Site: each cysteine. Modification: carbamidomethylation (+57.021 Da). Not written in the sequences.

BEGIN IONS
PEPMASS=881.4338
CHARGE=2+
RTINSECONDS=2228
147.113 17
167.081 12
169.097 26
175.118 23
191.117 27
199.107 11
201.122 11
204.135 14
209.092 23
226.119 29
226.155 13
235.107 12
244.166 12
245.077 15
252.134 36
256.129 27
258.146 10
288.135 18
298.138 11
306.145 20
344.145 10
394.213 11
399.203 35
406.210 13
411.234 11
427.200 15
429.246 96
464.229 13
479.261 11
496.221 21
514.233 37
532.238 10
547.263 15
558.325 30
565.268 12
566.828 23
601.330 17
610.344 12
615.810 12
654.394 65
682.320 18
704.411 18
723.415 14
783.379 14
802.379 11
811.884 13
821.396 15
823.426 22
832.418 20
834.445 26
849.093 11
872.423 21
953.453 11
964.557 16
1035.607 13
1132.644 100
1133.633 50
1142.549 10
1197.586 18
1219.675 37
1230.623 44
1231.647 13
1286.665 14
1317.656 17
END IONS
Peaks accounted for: {"y1": 147.113, "internal PA": 169.097, "a2": 199.107, "y2": 204.135, "b2-18": 209.092, "internal PQ": 226.119, "internal PK": 226.155, "internal FS": 235.107, "internal SPA": 256.129, "internal AFS-18": 288.135, "b3": 298.138, "internal AFS": 306.145, "y4-18": 411.234, "b4-18": 427.200, "y4": 429.246, "b5-18": 514.233, "b5": 532.238, "y11-98(2+)": 566.828, "y12-98(2+)": 610.344, "y11(2+)": 615.810, "y6": 654.394, "b7-18": 682.320, "y7-98": 723.415, "y7": 821.396, "precursor-18(2+)": 872.423, "y9-98": 964.557, "y11-98": 1132.644, "y12-98": 1219.675, "y11": 1230.623, "y12": 1317.656}
Best hit: EPAFSPALQS(+79.97)PKPQGK, secure
Modifications: phosphorylation on S10
Molecular formula: C76H121N20O26P
Calculated mass: 1760.8499 Da
Precursor mass error: +1.8 ppm
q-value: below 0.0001
From protein: Isoform 3 of Echinoderm microtubule-associated protein-like 1 (Eml1, Q05BC3-3)
Position in protein: 176-191
Precursor neutral mass: 1760.853 Da
Residues whose order the peaks leave open: E1-A3, P6-Q9, P11-K12, P13-Q14

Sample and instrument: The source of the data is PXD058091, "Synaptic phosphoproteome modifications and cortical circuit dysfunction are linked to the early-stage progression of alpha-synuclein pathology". Organism: Mus musculus. Experimental condition: strain: C57; material: sensorimotor cortex homogenate; treatment: alpha-synuclein preformed fibrils; time: 3 months post-injection; extract: phosphopeptide enrichment (PolyMAC). Digestion of the proteins employed trypsin. Note that the data were acquired on Orbitrap Fusion Lumos with HCD fragmentation.